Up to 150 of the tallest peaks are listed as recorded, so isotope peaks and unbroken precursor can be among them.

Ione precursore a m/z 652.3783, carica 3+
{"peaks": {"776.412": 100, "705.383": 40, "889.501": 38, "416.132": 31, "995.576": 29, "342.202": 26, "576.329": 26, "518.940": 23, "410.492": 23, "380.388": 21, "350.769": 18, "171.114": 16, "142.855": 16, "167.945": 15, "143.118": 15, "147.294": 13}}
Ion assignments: y6 576.33, y7 705.38, y8 776.41, y9 889.50, b2 171.11, b9 995.58, a2 143.12, internal ILD 342.20
Match: AVILDLLQEALAEAGLTSK (90%)
Modified residues: none
Elemental formula: C87H151N21O29
Explained intensity: 64%
Cleavages seen: 6 of 18
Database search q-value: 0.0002
Protein's organism: Mus musculus
Measured neutral mass: 1954.113 Da

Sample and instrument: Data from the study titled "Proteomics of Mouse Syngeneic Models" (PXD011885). Sample: Mus musculus. Experimental condition: strain: A20; tumor type: B cell lymphoma; extract: membrane-enriched fraction. The digestion used trypsin. The peptide ions were fragmented by HCD; the mass spectrometer was Q Exactive.